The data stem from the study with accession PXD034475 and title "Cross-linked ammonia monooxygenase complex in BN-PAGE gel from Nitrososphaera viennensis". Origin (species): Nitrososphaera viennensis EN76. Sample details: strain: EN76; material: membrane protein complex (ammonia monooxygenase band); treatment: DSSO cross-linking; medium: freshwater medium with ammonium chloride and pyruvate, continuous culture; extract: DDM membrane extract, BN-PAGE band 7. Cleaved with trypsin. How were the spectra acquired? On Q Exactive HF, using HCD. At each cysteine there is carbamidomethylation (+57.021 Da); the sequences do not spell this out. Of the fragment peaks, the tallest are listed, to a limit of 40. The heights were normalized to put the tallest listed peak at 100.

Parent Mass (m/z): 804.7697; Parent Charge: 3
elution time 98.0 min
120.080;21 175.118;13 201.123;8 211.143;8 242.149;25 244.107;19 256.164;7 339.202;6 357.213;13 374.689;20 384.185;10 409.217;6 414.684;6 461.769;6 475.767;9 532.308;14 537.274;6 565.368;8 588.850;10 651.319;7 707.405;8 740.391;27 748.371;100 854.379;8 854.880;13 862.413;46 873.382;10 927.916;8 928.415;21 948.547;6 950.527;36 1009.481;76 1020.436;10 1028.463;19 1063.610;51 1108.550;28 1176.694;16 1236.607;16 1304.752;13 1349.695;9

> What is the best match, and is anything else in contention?
VGVTPTGQPLILQVFNPNGAAYR
Posterior probability: 0.99

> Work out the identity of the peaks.
m/z 175.118: y1
m/z 409.217: y3
m/z 537.274: y5
m/z 651.319: y6
m/z 748.371: y7
m/z 374.689: y7²⁺
m/z 862.413: y8
m/z 1009.481: y9
m/z 1108.550: y10
m/z 1236.607: y11
m/z 1349.695: y12
m/z 256.164: b3
m/z 357.213: b4
m/z 740.391: b8
m/z 950.527: b10
m/z 1063.610: b11
m/z 1176.694: b12
m/z 1304.752: b13
m/z 339.202: b4-H2O
m/z 201.123: int(VT)
m/z 211.143: int(PL)
m/z 242.149: int(LQ)
m/z 384.185: int(PTGQ)
m/z 565.368: int(PLILQ)
m/z 120.080: imm(F)

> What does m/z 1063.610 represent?
m/z 1063.610: b11, the first 11 residues (VGVTPTGQPLI), charge 1+.

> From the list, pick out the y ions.
y1, y3, y5, y6, y7, y8, y9, y10, y11 and y12.